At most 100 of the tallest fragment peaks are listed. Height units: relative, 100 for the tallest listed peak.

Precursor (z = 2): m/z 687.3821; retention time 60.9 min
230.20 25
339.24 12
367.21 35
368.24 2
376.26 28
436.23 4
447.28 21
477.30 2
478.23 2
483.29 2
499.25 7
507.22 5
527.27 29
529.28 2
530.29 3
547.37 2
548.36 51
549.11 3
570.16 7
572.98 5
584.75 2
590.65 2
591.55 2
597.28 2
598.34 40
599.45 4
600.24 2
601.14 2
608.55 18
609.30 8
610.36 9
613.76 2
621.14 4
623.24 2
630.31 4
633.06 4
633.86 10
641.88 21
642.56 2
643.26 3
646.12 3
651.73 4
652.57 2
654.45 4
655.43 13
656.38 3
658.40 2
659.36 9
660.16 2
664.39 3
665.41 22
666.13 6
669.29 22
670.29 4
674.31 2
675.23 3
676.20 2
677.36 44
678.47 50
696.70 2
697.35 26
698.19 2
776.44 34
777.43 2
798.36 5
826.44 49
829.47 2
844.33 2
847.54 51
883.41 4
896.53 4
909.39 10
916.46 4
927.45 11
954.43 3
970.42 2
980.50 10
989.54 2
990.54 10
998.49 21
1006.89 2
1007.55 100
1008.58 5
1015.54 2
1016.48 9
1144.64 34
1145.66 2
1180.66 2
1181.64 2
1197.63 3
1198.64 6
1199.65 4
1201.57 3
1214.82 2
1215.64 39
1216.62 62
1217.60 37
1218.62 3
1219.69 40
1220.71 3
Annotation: 339.24 = a1, 367.21 = b1, 368.24 = b1 iso1, 376.26 = y1, 447.28 = y2, 499.25 = a2, 527.27 = b2, 530.29 = y3-H2O, 548.36 = y3, 598.34 = b3, 599.45 = b3 iso1, 659.36 = y4-H2O, 660.16 = y4-H2O iso1, 677.36 = y4, 678.47 = precursor-H2O 2+, 697.35 = b4, 698.19 = b4 iso1, 776.44 = y5, 777.43 = y5 iso1, 798.36 = a5, 826.44 = b5, 829.47 = y6-H2O, 847.54 = y6, 909.39 = b6-H2O, 927.45 = b6, 980.50 = b7-H2O, 989.54 = y7-H2O, 990.54 = y7-NH3, 998.49 = b7, 1007.55 = y7, 1008.58 = y7 iso1
Proposed sequence: [TMT6plex]-HC[Carbamidomethyl]AVETAK[TMT6plex] [near certain, 99%]
Chemical formula: C53[13C]8H102N14[15N]2O17S
Theoretical neutral mass: 1372.7539 Da
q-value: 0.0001
From protein: Mitochondrial dicarboxylate carrier (Slc25a10, O89035)
Position in protein: 238-245
Neutral mass: 1372.750 Da

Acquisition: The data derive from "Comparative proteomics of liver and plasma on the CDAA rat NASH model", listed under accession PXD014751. Source species: Rattus norvegicus. The peptides come from proteins digested with trypsin. Measured on Orbitrap Fusion Lumos (CID). MS2 resolution: low (0.5 m/z tolerance).